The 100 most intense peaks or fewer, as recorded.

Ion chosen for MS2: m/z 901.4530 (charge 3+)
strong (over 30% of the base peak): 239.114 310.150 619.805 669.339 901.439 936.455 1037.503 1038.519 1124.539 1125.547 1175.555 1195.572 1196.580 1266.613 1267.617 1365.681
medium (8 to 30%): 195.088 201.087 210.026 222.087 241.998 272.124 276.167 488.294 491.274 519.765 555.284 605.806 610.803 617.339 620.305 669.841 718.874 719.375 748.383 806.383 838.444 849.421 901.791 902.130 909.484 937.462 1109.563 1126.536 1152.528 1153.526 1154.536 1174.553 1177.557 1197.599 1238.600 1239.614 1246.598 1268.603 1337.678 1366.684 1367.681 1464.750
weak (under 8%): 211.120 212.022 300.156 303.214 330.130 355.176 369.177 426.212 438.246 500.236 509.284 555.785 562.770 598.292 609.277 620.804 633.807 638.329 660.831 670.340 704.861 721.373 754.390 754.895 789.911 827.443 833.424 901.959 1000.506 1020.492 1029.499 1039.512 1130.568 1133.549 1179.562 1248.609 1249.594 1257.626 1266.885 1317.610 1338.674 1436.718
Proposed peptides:
1. THAKAETVAEAEVVAASTSTMENAKR - near certain, 99%
Formula: C111H188N34O42S
Theoretical neutral mass: 2701.3341 Da
Mass error: +1.1 ppm
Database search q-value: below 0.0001
From protein: tRNA/rRNA methyltransferase SpoU type domain-containing protein (LtaPh_2418100, A0A640KIY7)
Taxon: Leishmania tarentolae
Peak annotations:
1266.613  y12
1195.572  y11
619.805  b12^2+
1124.539  y10
239.114  b2
936.455  y8
1365.681  y13
669.339  b13^2+
1037.503  y9
1267.617  y12 iso1
1196.580  y11 iso1
310.150  b3
1125.547  y10 iso1
1038.519  b10
1366.684  y13 iso1
555.284  b11^2+
620.305  b12^2+ iso1
1238.600  b12
201.087  AE internal
849.421  y7
1337.678  b13
669.841  b13^2+ iso1
838.444  b8
937.462  y8 iso1
909.484  b9
1239.614  b12 iso1
718.874  b14^2+
1464.750  y14
617.339  y5
1109.563  b11
719.375  b14^2+ iso1
519.765  b10^2+
610.803  b12-H2O^2+
272.124  AEA internal
488.294  y4
748.383  y6
491.274  b5-H2O
1367.681  y13 iso2
1177.557  y11-H2O
660.831  b13-NH3^2+
754.390  b15^2+
633.807  y12^2+
555.785  b11^2+ iso1
438.246  b4
303.214  y2
754.895  b15^2+ iso1
620.804  b12^2+ iso2
1249.594  y12-NH3
598.292  y11^2+
670.340  b13^2+ iso2
1248.609  y12-H2O
509.284  b5
330.130  EAE internal
1338.674  b13 iso1
300.156  VAE internal
833.424  b17^2+
211.120  a2
562.770  y10^2+
638.329  b6
789.911  b16^2+

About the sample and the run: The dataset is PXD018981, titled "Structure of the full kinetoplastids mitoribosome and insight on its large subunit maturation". Species in the dataset: Leishmania tarentolae and Trypanosoma cruzi cruzi. The protease here was trypsin. Measured on Q Exactive (HCD).